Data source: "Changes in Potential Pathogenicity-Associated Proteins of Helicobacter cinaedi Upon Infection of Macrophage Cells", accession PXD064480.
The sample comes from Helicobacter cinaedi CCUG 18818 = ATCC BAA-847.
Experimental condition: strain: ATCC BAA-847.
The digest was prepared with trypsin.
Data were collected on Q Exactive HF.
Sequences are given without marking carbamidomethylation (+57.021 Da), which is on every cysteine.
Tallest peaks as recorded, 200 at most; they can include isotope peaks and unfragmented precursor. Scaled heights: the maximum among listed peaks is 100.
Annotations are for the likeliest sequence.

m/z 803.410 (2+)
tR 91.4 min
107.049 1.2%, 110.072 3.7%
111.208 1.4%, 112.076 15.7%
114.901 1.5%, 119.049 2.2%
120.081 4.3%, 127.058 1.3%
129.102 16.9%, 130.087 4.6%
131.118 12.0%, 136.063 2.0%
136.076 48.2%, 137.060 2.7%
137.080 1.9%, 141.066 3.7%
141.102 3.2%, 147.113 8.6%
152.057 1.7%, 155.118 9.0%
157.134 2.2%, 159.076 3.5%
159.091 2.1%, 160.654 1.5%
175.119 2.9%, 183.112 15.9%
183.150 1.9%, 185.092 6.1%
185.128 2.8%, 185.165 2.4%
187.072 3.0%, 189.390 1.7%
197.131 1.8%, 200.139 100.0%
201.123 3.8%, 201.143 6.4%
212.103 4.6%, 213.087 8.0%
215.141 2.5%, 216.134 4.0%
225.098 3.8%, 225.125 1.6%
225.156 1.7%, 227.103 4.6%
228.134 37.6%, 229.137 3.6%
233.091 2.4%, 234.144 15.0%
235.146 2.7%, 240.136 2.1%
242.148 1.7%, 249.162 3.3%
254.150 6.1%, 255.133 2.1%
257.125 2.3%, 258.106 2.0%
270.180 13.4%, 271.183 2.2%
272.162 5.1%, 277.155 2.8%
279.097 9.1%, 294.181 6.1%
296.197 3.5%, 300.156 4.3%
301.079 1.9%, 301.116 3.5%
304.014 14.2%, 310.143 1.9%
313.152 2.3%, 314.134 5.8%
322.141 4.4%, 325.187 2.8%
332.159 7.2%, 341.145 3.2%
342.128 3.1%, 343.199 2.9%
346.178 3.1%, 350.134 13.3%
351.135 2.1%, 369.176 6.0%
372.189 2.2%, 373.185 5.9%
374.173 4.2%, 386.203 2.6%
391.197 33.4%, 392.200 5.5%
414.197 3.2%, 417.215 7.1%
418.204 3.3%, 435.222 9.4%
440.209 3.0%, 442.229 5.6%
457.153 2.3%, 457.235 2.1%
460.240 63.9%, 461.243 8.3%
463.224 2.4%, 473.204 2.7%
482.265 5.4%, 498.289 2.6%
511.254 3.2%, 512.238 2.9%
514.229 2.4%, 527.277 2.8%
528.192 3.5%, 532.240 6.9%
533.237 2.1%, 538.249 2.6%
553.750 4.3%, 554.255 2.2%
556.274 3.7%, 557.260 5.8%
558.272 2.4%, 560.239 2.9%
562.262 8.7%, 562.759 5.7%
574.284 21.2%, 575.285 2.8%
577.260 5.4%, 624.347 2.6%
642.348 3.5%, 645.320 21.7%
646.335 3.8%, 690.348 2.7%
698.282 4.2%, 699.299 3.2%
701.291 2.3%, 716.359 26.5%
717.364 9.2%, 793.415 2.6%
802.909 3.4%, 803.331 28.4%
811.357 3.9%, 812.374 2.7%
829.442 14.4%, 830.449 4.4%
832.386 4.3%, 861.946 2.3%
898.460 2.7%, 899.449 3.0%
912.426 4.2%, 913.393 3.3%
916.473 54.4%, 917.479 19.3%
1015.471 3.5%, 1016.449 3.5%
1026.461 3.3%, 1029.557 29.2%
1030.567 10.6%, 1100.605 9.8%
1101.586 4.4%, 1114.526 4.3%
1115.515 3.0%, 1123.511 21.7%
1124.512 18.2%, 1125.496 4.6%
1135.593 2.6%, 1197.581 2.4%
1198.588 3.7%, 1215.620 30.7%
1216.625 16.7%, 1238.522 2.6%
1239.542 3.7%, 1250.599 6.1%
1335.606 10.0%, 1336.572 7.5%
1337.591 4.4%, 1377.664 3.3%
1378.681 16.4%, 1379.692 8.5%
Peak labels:
- a2, 200.139
- y4, 460.240
- y9, 916.473
- immonium Y, 136.076
- b2, 228.134
- b3, 391.197
- y12, 1215.620
- y10, 1029.557
- y7, 716.359
- y6, 645.320
- y5, 574.284
- y9 isotope, 917.479
- y1-H2O, 129.102
- y12 isotope, 1216.625
- y13, 1378.681
- int. IS-H2O, 183.112
- y2, 234.144
- y8, 829.442
- int. YN(+0.98)A, 350.134
- y10 isotope, 1030.567
- y7 isotope, 717.364
- int. YN(+0.98), 279.097
- y1, 147.113
- y13 isotope, 1379.692
- y4 isotope, 461.243
- a2 isotope, 201.143
- int. AIS-H2O, 254.150
- b3-H2O, 373.185
- y5-NH3, 557.260
- int. PES, 314.134
- y4-H2O, 442.229
- b3 isotope, 392.200
- b5, 577.260
- int. AIS, 272.162
- y1-NH3, 130.087
- int. NP, 212.103
- int. PE, 227.103
- y8 isotope, 830.449
- int. N(+0.98)AI, 300.156
- b3-NH3, 374.173
- y2-H2O, 216.134
- int. IS, 201.123
- y12-NH3, 1198.588
- y5-H2O, 556.274
- b2 isotope, 229.137
- int. N(+0.98)A-CO, 159.076
- int. LY-CO, 249.162
- int. NPE, 341.145
- y9-NH3, 899.449
- int. N(+0.98)A, 187.072
- b5-NH3, 560.239
- int. SLAA, 343.199
- y5 isotope, 575.285
- int. LY, 277.155
- int. AI, 185.128
- y2 isotope, 235.146
- y9-H2O, 898.460
- b6, 690.348
- int. AAN, 257.125
- int. AI-CO, 157.134
- int. YN(+0.98)A isotope, 351.135
- immonium Y isotope, 137.080
Best candidate: NLYN(+0.98)AISLAANPESK
Confidence in the match: 95%
Alternatives: none close
Modified residues: deamidation on N4
Formula: C70H112N18O25
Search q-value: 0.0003